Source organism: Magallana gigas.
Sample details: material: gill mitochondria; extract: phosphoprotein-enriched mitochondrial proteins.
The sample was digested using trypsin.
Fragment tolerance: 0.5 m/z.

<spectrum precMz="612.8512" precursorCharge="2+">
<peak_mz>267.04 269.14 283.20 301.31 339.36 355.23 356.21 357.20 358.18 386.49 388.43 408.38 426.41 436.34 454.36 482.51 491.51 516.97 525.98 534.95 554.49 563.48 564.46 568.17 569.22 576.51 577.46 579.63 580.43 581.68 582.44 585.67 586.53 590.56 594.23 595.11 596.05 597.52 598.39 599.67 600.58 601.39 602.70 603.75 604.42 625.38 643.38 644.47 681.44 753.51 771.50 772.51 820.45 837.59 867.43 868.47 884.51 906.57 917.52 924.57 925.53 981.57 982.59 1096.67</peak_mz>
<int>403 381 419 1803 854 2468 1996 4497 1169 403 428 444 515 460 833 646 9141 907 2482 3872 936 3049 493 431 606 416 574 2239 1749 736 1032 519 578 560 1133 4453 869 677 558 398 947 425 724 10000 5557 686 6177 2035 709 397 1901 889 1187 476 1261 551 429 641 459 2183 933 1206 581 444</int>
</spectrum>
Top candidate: VGSPIKPGTSPGK (confidence 99%)
Mods: none | Theoretical neutral mass: 1223.6874 Da | Matched intensity: 56% | Bond coverage: 8 of 12 | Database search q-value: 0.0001 | Observed mass: 1223.688 Da | Stretches of unproven order: P7-T9, P11-K13
Matched peaks:
* 603.75 = precursor-H2O^2
* 491.51 = y10^2
* 643.38 = y7
* 534.95 = y11^2
* 563.48 = y12^2
* 525.98 = y11-H2O^2
* 924.57 = b10
* 644.47 = y7 M+1
* 771.50 = y8
* 301.31 = y3
* 981.57 = y10
* 820.45 = b9-NH3
* 582.44 = b6
* 554.49 = y12-H2O^2 or a6
* 925.53 = b10 M+1
* 772.51 = y8 M+1
* 454.36 = b5
* 625.38 = y7-H2O
* 906.57 = b10-H2O
* 982.59 = y10 M+1
* 426.41 = a5
* 837.59 = b9
* 436.34 = b5-H2O
* 884.51 = y9
* 283.20 = y3-H2O
* 753.51 = y8-H2O